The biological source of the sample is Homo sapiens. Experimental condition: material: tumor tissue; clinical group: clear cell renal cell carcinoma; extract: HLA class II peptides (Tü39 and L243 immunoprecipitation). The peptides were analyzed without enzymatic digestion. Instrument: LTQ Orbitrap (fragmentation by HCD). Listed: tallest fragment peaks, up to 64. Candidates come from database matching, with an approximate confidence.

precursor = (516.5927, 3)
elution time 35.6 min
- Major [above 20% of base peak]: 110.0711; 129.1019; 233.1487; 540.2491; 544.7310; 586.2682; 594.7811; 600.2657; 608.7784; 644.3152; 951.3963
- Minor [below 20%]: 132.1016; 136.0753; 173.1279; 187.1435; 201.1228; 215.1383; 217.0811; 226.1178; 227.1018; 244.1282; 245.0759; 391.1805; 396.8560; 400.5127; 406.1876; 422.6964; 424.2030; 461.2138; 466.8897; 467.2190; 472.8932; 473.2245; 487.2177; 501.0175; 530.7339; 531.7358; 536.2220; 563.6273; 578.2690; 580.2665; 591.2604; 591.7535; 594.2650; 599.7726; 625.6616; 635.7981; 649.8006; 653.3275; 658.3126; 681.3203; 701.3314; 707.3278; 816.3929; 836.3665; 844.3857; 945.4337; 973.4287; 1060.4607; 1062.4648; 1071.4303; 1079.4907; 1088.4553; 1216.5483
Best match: KDEYACRVNHVTL
Confidence: strong, 90%
Mass error: +0.0 ppm
Matched intensity: 50%
Cleavages seen: 5 of 12
Source protein: Beta-2-microglobulin (B2M, P61769)
Precursor neutral mass: 1546.756 Da
Stretches of unproven order: K1-D2, E3-N9
Fragment assignments:
  110.0711 immonium H
  132.1016 y1
  136.0753 immonium Y
  173.1279 int. VT-CO
  201.1228 int. VT
  215.1383 y2-H2O
  217.0811 int. DE-CO
  226.1178 b2-H2O
  227.1018 b2-NH3
  233.1487 y2
  244.1282 b2
  245.0759 int. DE
  473.2245 int. CRVN
  531.7358 b9-NH3 2+
  540.2491 b9 2+
  599.7726 b10-H2O 2+
  600.2657 b10-NH3 2+
  608.7784 b10 2+
  644.3152 y11-NH3 2+
  649.8006 b11-NH3 2+
  658.3126 b11 2+
  701.3314 y12-H2O 2+
  1062.4648 b9-NH3
  1079.4907 b9
  1216.5483 b10